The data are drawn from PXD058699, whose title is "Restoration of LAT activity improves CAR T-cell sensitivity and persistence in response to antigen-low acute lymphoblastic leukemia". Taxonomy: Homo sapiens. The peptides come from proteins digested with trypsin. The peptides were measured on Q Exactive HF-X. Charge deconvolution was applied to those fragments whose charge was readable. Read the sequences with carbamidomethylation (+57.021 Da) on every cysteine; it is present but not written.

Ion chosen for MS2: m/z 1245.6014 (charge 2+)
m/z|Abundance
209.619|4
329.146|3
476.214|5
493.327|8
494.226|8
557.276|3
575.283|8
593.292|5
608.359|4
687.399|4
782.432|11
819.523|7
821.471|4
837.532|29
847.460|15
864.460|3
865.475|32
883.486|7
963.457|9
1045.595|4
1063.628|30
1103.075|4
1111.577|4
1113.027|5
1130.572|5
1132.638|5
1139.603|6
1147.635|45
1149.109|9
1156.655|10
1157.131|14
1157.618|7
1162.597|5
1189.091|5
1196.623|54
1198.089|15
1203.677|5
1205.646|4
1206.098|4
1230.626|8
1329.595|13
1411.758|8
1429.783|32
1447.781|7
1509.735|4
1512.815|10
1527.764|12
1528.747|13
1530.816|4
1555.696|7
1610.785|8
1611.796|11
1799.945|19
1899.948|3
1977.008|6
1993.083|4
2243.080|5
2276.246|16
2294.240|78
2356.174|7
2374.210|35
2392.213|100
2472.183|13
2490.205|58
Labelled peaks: y4 493.327, y5 608.359, y7 837.532, y9 1063.628, y10 1230.626, y13 1527.764, b5 494.226, b6 593.292, b8 782.432, b9 963.457, y7-H2O 819.523, y10-H3PO4 1132.638, y11-H3PO4 1203.677, y13-H3PO4 1429.783, y13-H2O 1509.735, y14-H3PO4 1610.785, y16-H3PO4 1799.945, b4-H2O 329.146, b5-H2O 476.214, b6-H2O 575.283, b9-H3PO4 865.475, b12-H3PO4 1162.597, b13-H3PO4 1329.595, b15-H3PO4 1555.696, parent-H3PO4^2+ 1196.623, parent 2490.205, internal PK(+4.03)DQTL 687.399, y14-H3PO4 isotope 1611.796
Call: TSSAFVGK(+4.03)T(+79.97)PEAS(+79.97)PEPK(+4.03)DQTLK(+4.03) (0.90)
Error: +0.0 ppm | Bond coverage: 9 of 21 | Source protein: 26S proteasome non-ATPase regulatory subunit 1 (PSMD1, Q99460) | Protein positions: 303-324 | Protein's organism: Homo sapiens | Order not shown by the fragments: T1-F5, G7-K8, P10-A12, P14-E15, P16-K17, Q19-K22